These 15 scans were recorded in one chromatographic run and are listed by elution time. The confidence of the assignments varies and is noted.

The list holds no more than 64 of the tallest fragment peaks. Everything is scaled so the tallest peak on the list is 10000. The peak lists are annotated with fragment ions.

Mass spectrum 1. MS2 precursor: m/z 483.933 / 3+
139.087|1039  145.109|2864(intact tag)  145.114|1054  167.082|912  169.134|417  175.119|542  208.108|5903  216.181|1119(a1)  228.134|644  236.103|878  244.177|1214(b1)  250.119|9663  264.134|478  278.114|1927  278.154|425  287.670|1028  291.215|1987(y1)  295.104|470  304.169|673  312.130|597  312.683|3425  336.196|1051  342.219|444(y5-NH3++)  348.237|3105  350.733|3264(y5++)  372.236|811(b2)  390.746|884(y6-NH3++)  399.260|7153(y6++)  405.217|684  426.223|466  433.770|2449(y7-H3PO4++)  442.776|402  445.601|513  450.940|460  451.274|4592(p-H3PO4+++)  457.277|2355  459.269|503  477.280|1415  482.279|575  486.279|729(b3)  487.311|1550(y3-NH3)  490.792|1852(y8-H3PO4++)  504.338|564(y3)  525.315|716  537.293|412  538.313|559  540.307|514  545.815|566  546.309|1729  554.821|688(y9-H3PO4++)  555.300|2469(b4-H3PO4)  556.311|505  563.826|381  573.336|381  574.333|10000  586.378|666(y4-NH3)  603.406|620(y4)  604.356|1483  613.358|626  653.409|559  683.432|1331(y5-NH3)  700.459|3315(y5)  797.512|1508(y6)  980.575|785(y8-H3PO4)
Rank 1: [+144.1021]-VQNS[+79.9663]PPVGRK[+144.1021] [0.98]
Modifications: an iTRAQ 4-plex tag on the N-terminus, phosphorylation on S4 and an iTRAQ 4-plex tag on K10
Chemical formula: C54[13C]6H105N18[15N]2O19P
Intensity explained: 42%
Bonds covered: 8 of 9
Protein match: Transforming acidic coiled-coil-containing protein 2 (Tacc2, Q9JJG0)
Position in protein: 416-425
Precursor neutral mass: 1448.777 Da
Order not fixed by the main ion series: G8-R9

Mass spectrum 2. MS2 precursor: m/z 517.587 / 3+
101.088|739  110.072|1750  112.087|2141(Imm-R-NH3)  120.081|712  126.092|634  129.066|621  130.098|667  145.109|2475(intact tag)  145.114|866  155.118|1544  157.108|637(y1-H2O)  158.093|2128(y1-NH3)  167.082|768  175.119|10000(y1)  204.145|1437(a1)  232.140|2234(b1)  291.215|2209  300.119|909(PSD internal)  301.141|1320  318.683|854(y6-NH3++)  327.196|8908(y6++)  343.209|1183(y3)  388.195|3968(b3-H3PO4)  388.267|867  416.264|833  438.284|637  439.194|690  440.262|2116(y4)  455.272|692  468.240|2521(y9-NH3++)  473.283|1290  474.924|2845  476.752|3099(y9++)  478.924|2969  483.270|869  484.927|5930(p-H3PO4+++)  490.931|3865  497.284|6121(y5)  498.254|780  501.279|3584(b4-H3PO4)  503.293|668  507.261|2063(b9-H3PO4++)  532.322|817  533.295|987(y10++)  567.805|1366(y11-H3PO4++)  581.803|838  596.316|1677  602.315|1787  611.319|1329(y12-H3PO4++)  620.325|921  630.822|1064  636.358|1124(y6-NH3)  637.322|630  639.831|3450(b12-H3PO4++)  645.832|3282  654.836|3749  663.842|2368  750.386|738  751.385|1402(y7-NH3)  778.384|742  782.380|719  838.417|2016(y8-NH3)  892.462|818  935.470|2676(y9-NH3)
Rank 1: [+144.1021]-SSS[+79.9663]LPSDRGPPAR [0.90]; or [+144.1021]-SS[+79.9663]SLPSDRGPPAR [0.10]
The fragments leave the site open.
Modifications: an iTRAQ 4-plex tag on the N-terminus and phosphorylation on S3
Chemical formula: C58[13C]3H104N20[15N]O24P
Intensity explained: 61%
Bonds covered: 8 of 12
Protein match: DENN domain-containing protein 4C (Dennd4c, A6H8H2)
Position in protein: 1272-1284
Precursor neutral mass: 1549.739 Da
Order not fixed by the main ion series: S2-S3, P5-D7, P11-A12

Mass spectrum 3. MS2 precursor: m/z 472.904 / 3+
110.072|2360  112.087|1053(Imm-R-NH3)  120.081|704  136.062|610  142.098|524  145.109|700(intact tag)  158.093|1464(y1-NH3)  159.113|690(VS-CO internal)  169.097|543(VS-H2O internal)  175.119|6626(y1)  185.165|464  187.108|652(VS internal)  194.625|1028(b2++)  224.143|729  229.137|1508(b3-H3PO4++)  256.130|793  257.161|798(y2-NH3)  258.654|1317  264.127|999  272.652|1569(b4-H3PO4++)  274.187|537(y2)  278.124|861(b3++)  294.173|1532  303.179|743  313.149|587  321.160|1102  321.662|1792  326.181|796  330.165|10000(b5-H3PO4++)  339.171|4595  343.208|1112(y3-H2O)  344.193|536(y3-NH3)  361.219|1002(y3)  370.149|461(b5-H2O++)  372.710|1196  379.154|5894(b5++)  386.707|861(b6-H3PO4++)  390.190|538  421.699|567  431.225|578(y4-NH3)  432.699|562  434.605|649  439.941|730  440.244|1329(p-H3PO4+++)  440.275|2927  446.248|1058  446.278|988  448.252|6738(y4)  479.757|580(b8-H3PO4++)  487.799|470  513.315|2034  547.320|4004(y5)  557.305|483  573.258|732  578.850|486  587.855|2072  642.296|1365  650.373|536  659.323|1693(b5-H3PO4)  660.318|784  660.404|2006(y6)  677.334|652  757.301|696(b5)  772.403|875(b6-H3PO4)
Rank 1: [+144.1021]-SRS[+79.9663]SDIVSSVR [0.80]; or [+144.1021]-S[+79.9663]RSSDIVSSVR [0.10]
The fragments leave the site open.
Protein match: GTPase-activating protein and VPS9 domain-containing protein 1 (Gapvd1, Q6PAR5)
Position in protein: 900-910
Precursor neutral mass: 1415.690 Da

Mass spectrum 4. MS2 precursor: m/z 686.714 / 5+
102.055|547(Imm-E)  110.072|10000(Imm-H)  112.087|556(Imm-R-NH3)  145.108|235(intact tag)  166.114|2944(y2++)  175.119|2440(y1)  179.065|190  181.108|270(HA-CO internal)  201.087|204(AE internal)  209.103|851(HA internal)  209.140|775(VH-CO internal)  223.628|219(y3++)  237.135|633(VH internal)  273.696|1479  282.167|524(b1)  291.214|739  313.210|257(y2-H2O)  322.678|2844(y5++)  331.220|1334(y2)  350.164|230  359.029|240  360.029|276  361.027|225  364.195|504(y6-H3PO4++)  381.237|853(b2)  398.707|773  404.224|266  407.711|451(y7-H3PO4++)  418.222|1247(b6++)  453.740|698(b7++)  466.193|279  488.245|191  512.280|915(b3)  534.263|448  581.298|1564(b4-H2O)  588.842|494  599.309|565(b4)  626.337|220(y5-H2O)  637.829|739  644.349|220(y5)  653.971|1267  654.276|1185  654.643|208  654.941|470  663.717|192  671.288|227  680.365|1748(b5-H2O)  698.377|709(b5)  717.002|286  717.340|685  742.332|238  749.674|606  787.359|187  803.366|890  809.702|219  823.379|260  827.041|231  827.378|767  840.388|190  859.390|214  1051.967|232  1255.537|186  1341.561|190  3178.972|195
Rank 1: [+144.1021]-HVMSVHASGDASHTARDEVDAAEST[+79.9663]PTDRR [0.85]
Modifications: an iTRAQ 4-plex tag on the N-terminus and phosphorylation on T25
Chemical formula: C132[13C]3H218N46[15N]O54PS
Intensity explained: 69%
Bonds covered: 11 of 29
Protein match: Band 4.1-like protein 3 (Epb41l3, Q9WV92)
Position in protein: 701-730
Precursor neutral mass: 3428.534 Da
Order not fixed by the main ion series: S8-T25, P26-T27

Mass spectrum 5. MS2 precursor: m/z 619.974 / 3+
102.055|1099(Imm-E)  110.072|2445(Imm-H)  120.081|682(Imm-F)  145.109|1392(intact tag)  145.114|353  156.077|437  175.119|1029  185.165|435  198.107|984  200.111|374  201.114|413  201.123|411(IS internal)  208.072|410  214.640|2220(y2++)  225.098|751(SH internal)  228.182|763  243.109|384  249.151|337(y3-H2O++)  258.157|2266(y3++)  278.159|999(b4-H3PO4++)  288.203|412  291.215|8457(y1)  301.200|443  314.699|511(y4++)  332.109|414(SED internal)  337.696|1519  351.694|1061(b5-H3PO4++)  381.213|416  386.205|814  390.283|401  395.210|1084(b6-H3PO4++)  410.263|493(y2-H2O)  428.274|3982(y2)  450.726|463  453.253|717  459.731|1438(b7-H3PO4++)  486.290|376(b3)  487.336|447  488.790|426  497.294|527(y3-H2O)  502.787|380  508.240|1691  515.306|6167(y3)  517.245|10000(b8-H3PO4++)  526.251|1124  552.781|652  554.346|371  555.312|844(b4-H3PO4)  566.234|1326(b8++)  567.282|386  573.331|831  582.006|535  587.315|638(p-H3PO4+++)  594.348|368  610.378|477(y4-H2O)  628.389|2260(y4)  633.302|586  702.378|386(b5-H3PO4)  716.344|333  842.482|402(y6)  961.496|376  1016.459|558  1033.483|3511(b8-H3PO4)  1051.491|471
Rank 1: [+144.1021]-RQGS[+79.9663]FSEDVISHK[+144.1021] [0.95]
Modifications: an iTRAQ 4-plex tag on the N-terminus, phosphorylation on S4 and an iTRAQ 4-plex tag on K13
Chemical formula: C71[13C]6H125N22[15N]2O27P
Intensity explained: 74%
Bonds covered: 7 of 12
Protein match: Microtubule-actin cross-linking factor 1, isoforms 1/2/3/4 (Macf1, Q9QXZ0)
Position in protein: 3886-3898
Precursor neutral mass: 1856.900 Da
Order not fixed by the main ion series: R1-G3, S4-E7

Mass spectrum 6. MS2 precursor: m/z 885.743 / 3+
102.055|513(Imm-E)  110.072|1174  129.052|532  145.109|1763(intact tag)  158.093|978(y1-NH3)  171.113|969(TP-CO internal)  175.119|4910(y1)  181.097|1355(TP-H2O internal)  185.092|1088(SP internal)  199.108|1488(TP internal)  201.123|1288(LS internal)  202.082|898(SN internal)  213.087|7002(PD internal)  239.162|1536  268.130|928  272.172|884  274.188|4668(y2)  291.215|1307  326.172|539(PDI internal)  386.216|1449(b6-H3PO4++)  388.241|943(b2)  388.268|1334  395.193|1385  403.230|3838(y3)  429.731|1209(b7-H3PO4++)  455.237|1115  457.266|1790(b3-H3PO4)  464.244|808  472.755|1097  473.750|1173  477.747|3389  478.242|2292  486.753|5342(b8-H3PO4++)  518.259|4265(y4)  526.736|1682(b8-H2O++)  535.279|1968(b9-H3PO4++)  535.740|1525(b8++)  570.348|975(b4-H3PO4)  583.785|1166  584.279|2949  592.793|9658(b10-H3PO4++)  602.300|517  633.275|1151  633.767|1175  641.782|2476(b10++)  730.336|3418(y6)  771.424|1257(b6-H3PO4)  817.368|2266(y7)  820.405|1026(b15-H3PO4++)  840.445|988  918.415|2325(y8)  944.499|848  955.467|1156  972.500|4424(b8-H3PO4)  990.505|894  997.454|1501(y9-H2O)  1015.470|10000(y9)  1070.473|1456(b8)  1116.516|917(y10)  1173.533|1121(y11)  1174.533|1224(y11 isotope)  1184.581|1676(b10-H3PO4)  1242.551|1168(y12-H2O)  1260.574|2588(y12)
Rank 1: [+144.1021]-SRS[+79.9663]LSNSNPDISGTPTSPDDEVR [0.70]; or [+144.1021]-SRSLS[+79.9663]NSNPDISGTPTSPDDEVR [0.25]
The fragments leave the site open.
Protein match: Dedicator of cytokinesis protein 7 (Dock7, Q8R1A4)
Position in protein: 894-916
Precursor neutral mass: 2654.207 Da

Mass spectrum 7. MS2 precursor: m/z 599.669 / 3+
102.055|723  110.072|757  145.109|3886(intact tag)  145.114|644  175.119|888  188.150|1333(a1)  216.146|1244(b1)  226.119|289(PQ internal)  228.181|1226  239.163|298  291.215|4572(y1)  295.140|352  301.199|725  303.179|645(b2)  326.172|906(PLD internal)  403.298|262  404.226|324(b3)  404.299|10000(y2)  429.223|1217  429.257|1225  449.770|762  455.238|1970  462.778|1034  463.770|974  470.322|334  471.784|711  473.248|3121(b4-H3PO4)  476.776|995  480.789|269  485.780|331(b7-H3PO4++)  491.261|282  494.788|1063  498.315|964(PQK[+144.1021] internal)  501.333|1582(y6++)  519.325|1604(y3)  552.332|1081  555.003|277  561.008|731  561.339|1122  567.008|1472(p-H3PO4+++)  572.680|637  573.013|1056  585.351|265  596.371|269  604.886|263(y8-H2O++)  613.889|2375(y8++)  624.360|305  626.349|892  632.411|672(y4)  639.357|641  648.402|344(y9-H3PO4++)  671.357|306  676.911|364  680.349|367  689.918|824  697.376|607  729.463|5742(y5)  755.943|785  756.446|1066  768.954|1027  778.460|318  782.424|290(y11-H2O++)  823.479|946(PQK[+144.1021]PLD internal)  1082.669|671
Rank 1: [+144.1021]-ASTS[+79.9663]PQK[+144.1021]PLDLK[+144.1021] [0.99]
Modifications: an iTRAQ 4-plex tag on the N-terminus, phosphorylation on S4, an iTRAQ 4-plex tag on K7 and an iTRAQ 4-plex tag on K12
Chemical formula: C68[13C]9H134N18[15N]3O25P
Intensity explained: 59%
Bonds covered: 10 of 11
Protein match: Nuclear receptor corepressor 2 (Ncor2, Q9WU42)
Position in protein: 952-963
Precursor neutral mass: 1795.985 Da
Order not fixed by the main ion series: P5-Q6

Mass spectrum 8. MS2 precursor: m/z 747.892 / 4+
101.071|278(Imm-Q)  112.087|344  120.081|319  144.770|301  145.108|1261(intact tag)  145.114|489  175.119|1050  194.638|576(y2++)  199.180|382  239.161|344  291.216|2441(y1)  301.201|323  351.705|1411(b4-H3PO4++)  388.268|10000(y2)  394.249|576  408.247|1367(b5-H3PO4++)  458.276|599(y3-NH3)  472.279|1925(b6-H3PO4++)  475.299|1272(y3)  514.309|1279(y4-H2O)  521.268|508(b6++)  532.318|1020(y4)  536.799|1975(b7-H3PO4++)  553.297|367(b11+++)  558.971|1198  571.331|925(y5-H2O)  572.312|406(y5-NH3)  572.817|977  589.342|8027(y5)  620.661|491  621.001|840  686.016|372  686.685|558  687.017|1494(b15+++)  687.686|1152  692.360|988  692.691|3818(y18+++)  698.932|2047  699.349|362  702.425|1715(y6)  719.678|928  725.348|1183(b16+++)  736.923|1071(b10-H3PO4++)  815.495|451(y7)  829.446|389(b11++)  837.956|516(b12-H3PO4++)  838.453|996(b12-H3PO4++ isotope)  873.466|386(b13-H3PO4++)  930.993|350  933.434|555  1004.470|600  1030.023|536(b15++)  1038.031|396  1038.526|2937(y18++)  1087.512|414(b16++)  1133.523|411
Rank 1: [+144.1021]-SK[+144.1021]ES[+79.9663]LQEAGK[+144.1021]SDANTDLIGGSPK[+144.1021] [0.55]; or [+144.1021]-S[+79.9663]K[+144.1021]ESLQEAGK[+144.1021]SDANTDLIGGSPK[+144.1021] [0.45]
The fragments leave the site open.
Protein match: Monocarboxylate transporter 1 (Slc16a1, P53986)
Position in protein: 210-232
Precursor neutral mass: 2987.539 Da

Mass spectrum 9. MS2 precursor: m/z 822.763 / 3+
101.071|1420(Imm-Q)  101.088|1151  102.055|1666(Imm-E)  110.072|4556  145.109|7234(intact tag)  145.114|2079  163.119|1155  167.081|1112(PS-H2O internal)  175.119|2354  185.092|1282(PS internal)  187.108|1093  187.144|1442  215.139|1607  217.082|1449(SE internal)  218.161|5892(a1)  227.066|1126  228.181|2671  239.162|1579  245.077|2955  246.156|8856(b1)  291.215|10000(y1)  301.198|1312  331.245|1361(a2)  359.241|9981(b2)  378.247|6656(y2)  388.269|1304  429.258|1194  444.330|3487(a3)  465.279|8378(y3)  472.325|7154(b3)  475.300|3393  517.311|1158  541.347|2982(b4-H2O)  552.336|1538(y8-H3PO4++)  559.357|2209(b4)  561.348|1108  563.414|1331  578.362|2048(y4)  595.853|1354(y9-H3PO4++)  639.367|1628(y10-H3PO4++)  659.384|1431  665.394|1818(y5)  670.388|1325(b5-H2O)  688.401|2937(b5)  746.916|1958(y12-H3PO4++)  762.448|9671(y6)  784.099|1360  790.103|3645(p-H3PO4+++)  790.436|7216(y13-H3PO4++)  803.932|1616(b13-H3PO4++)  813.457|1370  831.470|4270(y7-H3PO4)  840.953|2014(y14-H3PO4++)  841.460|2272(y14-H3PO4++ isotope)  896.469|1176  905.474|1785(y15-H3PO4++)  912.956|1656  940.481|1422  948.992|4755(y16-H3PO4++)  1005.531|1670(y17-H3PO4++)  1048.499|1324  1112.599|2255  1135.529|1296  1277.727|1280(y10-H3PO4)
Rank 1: [+144.1021]-TLLSETSSQSSK[+144.1021]S[+79.9663]PSLSSK[+144.1021] [0.98]
Modifications: an iTRAQ 4-plex tag on the N-terminus, an iTRAQ 4-plex tag on K12, phosphorylation on S13 and an iTRAQ 4-plex tag on K19
Chemical formula: C92[13C]9H177N25[15N]3O40P
Intensity explained: 74%
Bonds covered: 11 of 18
Protein match: Ubiquitin carboxyl-terminal hydrolase 24 (Usp24, B1AY13)
Position in protein: 1126-1144
Precursor neutral mass: 2465.267 Da
Order not fixed by the main ion series: T6-S13

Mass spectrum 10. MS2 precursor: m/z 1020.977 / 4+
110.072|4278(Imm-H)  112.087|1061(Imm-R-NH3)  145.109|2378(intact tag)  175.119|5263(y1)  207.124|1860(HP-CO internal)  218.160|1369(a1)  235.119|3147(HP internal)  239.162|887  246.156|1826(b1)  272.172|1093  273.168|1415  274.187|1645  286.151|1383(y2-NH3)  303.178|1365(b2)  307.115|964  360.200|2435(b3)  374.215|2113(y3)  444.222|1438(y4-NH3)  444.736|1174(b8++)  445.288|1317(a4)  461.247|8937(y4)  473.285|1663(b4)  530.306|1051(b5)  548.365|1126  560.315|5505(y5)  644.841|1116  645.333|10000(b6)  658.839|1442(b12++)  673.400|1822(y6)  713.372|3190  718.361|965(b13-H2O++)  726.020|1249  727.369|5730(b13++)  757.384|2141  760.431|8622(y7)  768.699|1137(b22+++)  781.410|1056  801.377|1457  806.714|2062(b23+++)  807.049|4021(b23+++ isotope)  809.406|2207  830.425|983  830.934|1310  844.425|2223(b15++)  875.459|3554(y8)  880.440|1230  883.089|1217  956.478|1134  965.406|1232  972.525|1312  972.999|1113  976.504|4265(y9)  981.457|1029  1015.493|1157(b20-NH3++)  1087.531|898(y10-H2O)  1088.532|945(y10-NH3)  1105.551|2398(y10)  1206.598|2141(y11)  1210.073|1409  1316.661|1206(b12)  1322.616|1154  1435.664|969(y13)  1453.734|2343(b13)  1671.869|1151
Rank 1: [+144.1021]-TGGIGDSRPPSFHPHASGGSQENLDNDTETDSLVSAQR [0.99]
Modifications: an iTRAQ 4-plex tag on the N-terminus
Chemical formula: C165[13C]3H262N53[15N]O65
Intensity explained: 76%
Bonds covered: 23 of 37
Protein match: Segment polarity protein dishevelled homolog DVL-3 (Dvl3, Q61062)
Position in protein: 106-143
Precursor neutral mass: 4079.879 Da
Order not fixed by the main ion series: S7-R8, P9-F12, P14-H15, A16-E22, L24-D25, N26-D27, A36-Q37

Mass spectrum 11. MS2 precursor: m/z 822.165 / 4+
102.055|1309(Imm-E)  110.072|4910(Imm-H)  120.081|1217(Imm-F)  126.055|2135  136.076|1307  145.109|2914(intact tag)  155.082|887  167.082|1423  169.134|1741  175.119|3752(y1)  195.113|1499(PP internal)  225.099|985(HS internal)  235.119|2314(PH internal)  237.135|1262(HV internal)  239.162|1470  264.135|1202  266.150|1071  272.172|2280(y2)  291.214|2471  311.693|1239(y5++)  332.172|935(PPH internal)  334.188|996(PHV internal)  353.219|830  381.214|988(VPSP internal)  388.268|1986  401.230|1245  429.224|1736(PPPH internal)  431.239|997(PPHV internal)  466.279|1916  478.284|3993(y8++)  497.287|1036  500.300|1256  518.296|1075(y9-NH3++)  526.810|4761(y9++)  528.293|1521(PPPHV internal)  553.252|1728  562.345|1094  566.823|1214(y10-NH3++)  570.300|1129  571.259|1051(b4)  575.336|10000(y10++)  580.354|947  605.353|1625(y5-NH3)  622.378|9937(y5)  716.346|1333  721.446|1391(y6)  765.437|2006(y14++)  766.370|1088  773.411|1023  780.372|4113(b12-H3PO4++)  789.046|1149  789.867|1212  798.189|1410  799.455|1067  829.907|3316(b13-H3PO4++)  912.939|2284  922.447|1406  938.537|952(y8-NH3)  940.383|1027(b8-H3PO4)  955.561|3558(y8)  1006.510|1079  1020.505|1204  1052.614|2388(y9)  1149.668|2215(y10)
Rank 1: [+144.1021]-SHSDNGT[+79.9663]DAFK[+144.1021]EVPSPVPPPHVPPRPR [0.45]; or [+144.1021]-S[+79.9663]HSDNGTDAFK[+144.1021]EVPSPVPPPHVPPRPR [0.30]; or [+144.1021]-SHS[+79.9663]DNGTDAFK[+144.1021]EVPSPVPPPHVPPRPR [0.10]
The fragments leave the site open.
Protein match: Sorbin and SH3 domain-containing protein 2 (Sorbs2, Q3UTJ2)
Position in protein: 237-263
Precursor neutral mass: 3284.631 Da

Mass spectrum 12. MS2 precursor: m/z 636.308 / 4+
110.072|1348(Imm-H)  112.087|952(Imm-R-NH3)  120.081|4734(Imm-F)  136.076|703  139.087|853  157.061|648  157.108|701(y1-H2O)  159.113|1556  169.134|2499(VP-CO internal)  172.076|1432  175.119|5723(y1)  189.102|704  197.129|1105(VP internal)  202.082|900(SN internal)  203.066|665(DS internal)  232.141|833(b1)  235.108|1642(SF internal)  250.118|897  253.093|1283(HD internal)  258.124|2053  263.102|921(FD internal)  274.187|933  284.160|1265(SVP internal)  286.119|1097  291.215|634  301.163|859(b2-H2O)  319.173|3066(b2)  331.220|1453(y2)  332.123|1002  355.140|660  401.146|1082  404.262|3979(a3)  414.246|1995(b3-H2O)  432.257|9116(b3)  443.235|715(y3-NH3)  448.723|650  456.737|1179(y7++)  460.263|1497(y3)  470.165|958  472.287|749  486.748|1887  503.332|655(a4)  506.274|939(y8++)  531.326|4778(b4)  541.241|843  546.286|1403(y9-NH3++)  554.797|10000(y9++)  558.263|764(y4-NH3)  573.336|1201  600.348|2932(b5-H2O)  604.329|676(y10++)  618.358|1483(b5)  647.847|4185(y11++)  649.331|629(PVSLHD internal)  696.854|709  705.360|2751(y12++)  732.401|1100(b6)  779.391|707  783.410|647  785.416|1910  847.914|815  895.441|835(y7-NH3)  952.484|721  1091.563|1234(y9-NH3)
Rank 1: [+144.1021]-SSIVSNS[+79.9663]SFDSVPVSLHDERR [0.60]; or [+144.1021]-SSIVSNSS[+79.9663]FDSVPVSLHDERR [0.40]
The fragments leave the site open.
Protein match: Rap guanine nucleotide exchange factor 2 (Rapgef2, Q8CHG7)
Position in protein: 1151-1171
Precursor neutral mass: 2541.203 Da

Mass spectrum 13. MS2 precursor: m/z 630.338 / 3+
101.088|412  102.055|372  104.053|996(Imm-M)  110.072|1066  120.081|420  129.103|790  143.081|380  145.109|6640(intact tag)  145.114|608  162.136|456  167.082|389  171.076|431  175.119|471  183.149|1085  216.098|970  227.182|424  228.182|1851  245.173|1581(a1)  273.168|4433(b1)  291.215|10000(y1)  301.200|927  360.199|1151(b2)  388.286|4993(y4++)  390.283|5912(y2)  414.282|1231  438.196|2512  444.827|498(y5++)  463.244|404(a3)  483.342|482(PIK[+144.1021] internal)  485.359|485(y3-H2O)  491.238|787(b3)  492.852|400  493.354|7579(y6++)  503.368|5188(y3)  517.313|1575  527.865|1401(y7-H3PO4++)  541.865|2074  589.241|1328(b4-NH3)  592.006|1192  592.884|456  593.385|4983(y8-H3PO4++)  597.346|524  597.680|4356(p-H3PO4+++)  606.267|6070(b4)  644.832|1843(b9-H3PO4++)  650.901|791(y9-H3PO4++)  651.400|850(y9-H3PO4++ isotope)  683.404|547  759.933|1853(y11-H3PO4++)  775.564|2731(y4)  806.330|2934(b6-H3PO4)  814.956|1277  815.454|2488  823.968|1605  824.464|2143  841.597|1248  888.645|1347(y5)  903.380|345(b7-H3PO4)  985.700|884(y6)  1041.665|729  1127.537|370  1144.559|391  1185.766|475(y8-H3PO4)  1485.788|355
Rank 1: [+144.1021]-QSMDMS[+79.9663]PIK[+144.1021]IVK[+144.1021] [0.99]
Modifications: an iTRAQ 4-plex tag on the N-terminus, phosphorylation on S6, an iTRAQ 4-plex tag on K9 and an iTRAQ 4-plex tag on K12
Chemical formula: C71[13C]9H142N18[15N]3O24PS2
Intensity explained: 72%
Bonds covered: 10 of 11
Protein match: ATP-dependent RNA helicase DHX8 (Dhx8, A2A4P0)
Position in protein: 479-490
Precursor neutral mass: 1887.992 Da
Order not fixed by the main ion series: M5-S6

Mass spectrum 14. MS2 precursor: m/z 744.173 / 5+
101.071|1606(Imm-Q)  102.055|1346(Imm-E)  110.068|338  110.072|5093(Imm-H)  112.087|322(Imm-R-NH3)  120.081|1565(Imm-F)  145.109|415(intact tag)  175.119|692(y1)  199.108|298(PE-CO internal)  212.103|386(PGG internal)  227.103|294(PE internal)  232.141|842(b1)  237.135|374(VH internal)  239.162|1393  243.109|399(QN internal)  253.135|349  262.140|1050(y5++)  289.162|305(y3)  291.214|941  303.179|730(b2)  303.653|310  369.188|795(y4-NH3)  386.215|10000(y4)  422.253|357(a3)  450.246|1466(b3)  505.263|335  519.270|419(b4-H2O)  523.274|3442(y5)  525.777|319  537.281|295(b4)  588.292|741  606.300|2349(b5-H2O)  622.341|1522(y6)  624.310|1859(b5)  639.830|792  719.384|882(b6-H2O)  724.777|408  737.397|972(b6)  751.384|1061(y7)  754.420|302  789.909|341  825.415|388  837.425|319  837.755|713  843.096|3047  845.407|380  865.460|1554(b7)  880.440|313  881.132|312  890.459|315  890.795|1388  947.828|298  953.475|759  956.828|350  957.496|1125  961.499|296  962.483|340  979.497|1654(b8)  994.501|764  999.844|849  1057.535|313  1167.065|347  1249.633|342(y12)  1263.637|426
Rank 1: [+144.1021]-SAFSSLQNIPESLRRQS[+79.9663]NVELGEAQEVHPGGR [0.50]; or [+144.1021]-SAFSSLQNIPES[+79.9663]LRRQSNVELGEAQEVHPGGR [0.40]
The fragments leave the site open.
Protein match: Protein Shroom3 (Shroom3, Q9QXN0)
Position in protein: 659-690
Precursor neutral mass: 3715.829 Da

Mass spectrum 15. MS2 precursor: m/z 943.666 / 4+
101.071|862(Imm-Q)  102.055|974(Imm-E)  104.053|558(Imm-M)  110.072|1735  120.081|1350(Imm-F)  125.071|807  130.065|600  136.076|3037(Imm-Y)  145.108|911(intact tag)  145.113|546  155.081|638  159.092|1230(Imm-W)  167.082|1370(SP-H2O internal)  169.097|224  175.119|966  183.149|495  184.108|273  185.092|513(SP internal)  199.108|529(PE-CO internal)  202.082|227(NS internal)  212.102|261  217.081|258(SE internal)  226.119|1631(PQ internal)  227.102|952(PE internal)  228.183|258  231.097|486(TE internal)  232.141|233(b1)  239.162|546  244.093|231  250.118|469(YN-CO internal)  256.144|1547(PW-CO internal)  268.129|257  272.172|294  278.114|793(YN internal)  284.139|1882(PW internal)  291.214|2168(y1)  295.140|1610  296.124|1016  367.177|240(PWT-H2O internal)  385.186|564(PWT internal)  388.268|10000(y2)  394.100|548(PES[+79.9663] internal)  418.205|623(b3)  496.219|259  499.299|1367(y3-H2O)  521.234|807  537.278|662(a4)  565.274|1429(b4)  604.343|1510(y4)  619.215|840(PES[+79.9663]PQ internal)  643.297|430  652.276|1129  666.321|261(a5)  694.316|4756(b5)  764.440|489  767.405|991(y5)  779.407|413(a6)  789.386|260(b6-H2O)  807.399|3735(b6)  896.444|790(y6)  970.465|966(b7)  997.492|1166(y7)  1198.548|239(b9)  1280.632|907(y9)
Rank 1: [+144.1021]-SEGFELYNNSAQNGSPES[+79.9663]PQMPWTEYSEPK[+144.1021] [0.45]; or [+144.1021]-SEGFELYNNSAQNGS[+79.9663]PESPQMPWTEYSEPK[+144.1021] [0.45]
The fragments leave the site open.
Protein match: Afadin (Afdn, Q9QZQ1)
Position in protein: 1126-1155
Precursor neutral mass: 3770.635 Da

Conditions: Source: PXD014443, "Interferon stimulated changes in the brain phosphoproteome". In terms of species, the sample is from Mus musculus. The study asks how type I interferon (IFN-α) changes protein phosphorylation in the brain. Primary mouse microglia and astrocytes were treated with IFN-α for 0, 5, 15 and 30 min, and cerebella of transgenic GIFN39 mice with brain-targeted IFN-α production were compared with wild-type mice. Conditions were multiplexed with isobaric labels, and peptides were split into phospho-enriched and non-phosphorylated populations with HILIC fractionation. The sample: material: primary astrocytes; extract: singly phosphorylated peptides; fraction: 2. Proteolysis was carried out with trypsin. Measured on Q Exactive.